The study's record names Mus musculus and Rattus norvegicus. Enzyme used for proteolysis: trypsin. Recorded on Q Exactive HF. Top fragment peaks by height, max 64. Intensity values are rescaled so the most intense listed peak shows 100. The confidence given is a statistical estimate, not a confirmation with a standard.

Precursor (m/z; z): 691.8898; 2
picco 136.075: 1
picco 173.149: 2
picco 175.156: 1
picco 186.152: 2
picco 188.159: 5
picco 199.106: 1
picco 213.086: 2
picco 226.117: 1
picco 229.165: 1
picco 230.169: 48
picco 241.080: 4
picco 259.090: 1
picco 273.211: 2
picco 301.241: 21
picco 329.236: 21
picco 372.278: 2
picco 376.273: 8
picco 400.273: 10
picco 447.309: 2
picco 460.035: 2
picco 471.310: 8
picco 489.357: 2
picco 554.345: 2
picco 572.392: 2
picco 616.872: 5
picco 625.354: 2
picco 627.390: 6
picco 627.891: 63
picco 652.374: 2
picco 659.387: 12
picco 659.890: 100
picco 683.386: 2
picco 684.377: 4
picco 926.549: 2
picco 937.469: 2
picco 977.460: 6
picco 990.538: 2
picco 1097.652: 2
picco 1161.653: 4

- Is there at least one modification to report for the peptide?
  Yes, report a TMT 6/10/11-plex tag on the N-terminus, oxidation on M4, oxidation on M6 and a TMT 6/10/11-plex tag on K8.

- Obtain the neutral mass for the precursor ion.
  It comes to 1381.765 Da, via (m/z − 1.00728) × 2.

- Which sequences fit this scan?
  [TMT6plex]-VAAM[Oxidation]EM[Oxidation]LK[TMT6plex] (secure)

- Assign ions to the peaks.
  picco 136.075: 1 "n/a"
picco 173.149: 2 "n/a"
picco 175.156: 1 "n/a"
picco 186.152: 2 "n/a"
picco 188.159: 5 "n/a"
picco 199.106: 1 "n/a"
picco 213.086: 2 "n/a"
picco 226.117: 1 "n/a"
picco 229.165: 1 "n/a"
picco 230.169: 48 "cleaved tag"
picco 241.080: 4 "n/a"
picco 259.090: 1 "n/a"
picco 273.211: 2 "n/a"
picco 301.241: 21 "a1"
picco 329.236: 21 "b1"
picco 372.278: 2 "a2"
picco 376.273: 8 "y1"
picco 400.273: 10 "b2"
picco 447.309: 2 "n/a"
picco 460.035: 2 "n/a"
picco 471.310: 8 "b3"
picco 489.357: 2 "y2"
picco 554.345: 2 "b4-CH4SO"
picco 572.392: 2 "y3-CH4SO"
picco 616.872: 5 "n/a"
picco 625.354: 2 "n/a"
picco 627.390: 6 "n/a"
picco 627.891: 63 "n/a"
picco 652.374: 2 "n/a"
picco 659.387: 12 "n/a"
picco 659.890: 100 "parent-CH4SO++"
picco 683.386: 2 "b5-CH4SO"
picco 684.377: 4 "n/a"
picco 926.549: 2 "n/a"
picco 937.469: 2 "n/a"
picco 977.460: 6 "n/a"
picco 990.538: 2 "y7-CH4SO"
picco 1097.652: 2 "n/a"
picco 1161.653: 4 "n/a"

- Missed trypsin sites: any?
  None.

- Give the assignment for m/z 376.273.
  The ion observed at m/z 376.273 is y1. It represents the last residue (K), charge 1+.

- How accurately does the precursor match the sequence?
  The mass error is -4.7 ppm, as the calculated m/z is 691.8930.